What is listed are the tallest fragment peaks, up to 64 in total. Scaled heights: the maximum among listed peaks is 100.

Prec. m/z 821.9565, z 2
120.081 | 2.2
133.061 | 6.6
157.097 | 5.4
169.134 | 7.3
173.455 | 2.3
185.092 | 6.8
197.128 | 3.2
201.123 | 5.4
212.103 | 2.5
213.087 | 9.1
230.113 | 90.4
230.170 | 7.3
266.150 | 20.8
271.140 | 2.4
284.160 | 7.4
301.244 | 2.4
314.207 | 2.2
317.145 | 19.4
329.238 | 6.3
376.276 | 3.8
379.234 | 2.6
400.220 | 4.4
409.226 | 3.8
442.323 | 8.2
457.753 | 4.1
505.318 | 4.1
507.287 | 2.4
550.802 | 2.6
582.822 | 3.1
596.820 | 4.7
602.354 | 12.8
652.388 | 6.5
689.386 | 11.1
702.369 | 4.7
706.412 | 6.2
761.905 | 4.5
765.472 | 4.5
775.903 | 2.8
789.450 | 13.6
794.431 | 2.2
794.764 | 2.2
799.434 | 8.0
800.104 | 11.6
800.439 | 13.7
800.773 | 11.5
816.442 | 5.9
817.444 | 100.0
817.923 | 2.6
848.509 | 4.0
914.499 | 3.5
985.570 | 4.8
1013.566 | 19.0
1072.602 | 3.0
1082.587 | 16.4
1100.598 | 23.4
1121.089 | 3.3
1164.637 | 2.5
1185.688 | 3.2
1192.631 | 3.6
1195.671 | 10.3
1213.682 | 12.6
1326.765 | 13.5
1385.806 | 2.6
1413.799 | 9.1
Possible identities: {"(+229.16)-VLC(+57.02)SQPVSILSPN": 0.99}
Modified residues: a TMT 6/10/11-plex tag on the N-terminus and carbamidomethylation on C3
Chemical formula: C69[13C]4H124N17[15N]O22S
Theoretical neutral mass: 1641.8963 Da
Error: +1.3 ppm
Intensity explained: 78%
Cleavages seen: 12 of 12
Protein match: Acrosin-binding protein (ACRBP, Q8NEB7)
Protein positions: 121-133
Fragment assignments: 133.061 [y1], 157.097 [internal SP-CO], 169.134 [internal PV-CO], 185.092 [internal SP], 197.128 [internal PV], 201.123 [internal SI], 212.103 [y2-H2O], 213.087 [y2-NH3], 230.113 [y2], 230.170 [tag ion], 266.150 [internal PVS-H2O], 284.160 [internal PVS], 301.244 [a1], 314.207 [internal SIL], 317.145 [y3], 329.238 [b1], 442.323 [b2], 602.354 [b3], 689.386 [b4], 789.450 [a5], 799.434 [b5-H2O], 817.444 [b5], 914.499 [b6], 985.570 [a7], 1013.566 [b7], 1072.602 [a8], 1082.587 [b8-H2O], 1100.598 [b8], 1185.688 [a9], 1195.671 [b9-H2O], 1213.682 [b9], 1326.765 [b10], 1385.806 [a11], 1413.799 [b11]

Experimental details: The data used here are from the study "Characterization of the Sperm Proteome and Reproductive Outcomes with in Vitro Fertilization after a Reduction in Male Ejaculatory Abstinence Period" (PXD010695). The analysed material came from Homo sapiens. The sample: material: sperm from semen; clinical group: normal. Digestion was done with trypsin. Precursors were fragmented using HCD; instrument: Orbitrap Fusion.